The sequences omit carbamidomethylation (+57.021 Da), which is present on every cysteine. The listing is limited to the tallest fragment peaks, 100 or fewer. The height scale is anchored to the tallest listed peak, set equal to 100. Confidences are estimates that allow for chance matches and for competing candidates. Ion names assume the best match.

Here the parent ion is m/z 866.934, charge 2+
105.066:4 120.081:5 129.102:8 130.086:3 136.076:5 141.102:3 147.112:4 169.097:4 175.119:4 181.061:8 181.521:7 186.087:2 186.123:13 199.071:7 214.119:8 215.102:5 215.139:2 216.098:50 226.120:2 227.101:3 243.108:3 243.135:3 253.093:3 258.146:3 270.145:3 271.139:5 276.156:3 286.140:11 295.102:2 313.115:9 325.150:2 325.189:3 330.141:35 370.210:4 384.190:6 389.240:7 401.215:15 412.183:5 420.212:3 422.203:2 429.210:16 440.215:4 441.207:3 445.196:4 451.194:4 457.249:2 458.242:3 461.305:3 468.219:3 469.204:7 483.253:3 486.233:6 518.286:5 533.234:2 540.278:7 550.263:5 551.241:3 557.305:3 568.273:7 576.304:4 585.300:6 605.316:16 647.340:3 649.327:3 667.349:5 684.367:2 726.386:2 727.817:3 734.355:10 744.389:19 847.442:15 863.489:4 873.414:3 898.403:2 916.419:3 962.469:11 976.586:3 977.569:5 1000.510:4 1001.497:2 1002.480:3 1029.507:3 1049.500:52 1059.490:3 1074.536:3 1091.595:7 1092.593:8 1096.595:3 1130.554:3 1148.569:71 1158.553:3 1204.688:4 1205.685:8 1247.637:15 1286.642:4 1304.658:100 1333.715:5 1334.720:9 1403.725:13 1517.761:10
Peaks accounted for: 147.112 = y1, 276.156 = y2, 389.240 = y3, 518.286 = y4, 605.316 = y5, 734.355 = y6, 847.442 = y7, 962.469 = y8, 1049.500 = y9, 1148.569 = y10, 1247.637 = y11, 1304.658 = y12, 1403.725 = y13, 1517.761 = y14, 216.098 = b2, 330.141 = b3, 429.210 = b4, 486.233 = b5, 585.300 = b6, 684.367 = b7, 129.102 = y1-H2O, 130.086 = y1-NH3, 258.146 = y2-H2O, 1130.554 = y10-H2O, 1286.642 = y12-H2O, 199.071 = b2-NH3, 313.115 = b3-NH3, 412.183 = b4-NH3, 468.219 = b5-H2O, 469.204 = b5-NH3, 568.273 = b6-NH3, 401.215 = a4, 557.305 = a6, 186.123 = int. NV-CO, 214.119 = int. NV, 215.139 = int. LE-CO, 243.108 = int. QN, 243.135 = int. LE, 271.139 = int. NVG, 370.210 = int. NVGV, 445.196 = int. SDLE
Top hit: SQNVGVVSDLESELEK 99%
Molecular formula: C72H121N19O30; Calculated mass: 1731.8527 Da; Precursor neutral mass: 1731.853 Da

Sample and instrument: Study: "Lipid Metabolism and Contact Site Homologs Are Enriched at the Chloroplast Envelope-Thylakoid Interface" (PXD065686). This sample is of Lathyrus oleraceus origin. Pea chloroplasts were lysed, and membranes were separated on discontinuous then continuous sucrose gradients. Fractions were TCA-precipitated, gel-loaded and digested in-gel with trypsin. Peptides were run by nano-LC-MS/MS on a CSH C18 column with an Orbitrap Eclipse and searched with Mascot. The sample: material: chloroplast membrane fraction; extract: sucrose gradient membrane fraction, in-gel tryptic digest. enzyme=trypsin. These spectra were measured on Orbitrap Eclipse.